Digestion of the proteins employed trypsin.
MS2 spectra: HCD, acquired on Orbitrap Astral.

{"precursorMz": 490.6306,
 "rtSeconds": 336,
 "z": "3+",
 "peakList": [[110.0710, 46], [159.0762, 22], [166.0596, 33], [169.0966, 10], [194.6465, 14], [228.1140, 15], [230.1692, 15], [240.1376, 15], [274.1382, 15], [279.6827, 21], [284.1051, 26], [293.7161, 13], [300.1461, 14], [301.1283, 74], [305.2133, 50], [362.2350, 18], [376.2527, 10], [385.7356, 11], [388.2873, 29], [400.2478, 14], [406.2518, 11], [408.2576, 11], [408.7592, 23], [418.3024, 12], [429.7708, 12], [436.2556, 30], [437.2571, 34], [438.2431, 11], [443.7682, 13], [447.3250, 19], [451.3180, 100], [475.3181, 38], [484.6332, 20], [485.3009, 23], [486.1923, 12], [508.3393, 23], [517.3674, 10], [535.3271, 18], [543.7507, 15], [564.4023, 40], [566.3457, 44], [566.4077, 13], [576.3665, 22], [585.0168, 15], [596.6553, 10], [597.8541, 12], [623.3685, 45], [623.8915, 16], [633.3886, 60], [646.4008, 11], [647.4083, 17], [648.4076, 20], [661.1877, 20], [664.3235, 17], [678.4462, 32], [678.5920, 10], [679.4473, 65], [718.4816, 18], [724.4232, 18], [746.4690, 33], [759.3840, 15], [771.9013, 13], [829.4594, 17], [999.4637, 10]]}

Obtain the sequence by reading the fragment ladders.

The precursor m/z of 490.6306 at charge 3+ translates to a neutral mass of 1468.870 Da.

y series, C-terminal end first, starting from the mass of water plus a proton (19.018):
y1 451.3180: +432.3002 = K(+304.21)
y2 566.3457: +115.0277 = D
y3 623.3685: +57.0228 = G
y4 724.4232: +101.0547 = T
From the final y ion to the whole peptide (MH+): 745.45 = a gap of unknown composition

b series from the N-terminal end, starting value H+ (1.007):
b1 362.2350: +361.2277 = G with the terminal +304.21
b2 475.3181: +113.0831 = L/I
b3 576.3665: +101.0484 = T
b4 633.3886: +57.0221 = G
b5 746.4690: +113.0804 = L/I

The matching sequence is [TMTpro]-GLTGLTGDK[TMTpro], which has a calculated mass of 1468.875 Da. The steps do not tell L from I, so the letters chosen there are not shown by the ladders.

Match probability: 99%
What each peak is: 451.32 is y1 | 633.39 is b4 | 305.21 is whole tag | 623.37 is y3 | 566.35 is y2 | 475.32 is b2 | 746.47 is b5 | 576.37 is b3 | 484.63 is parent-18^3 | 447.33 is a2 | 362.24 is b1 | 724.42 is y4 | 718.48 is a5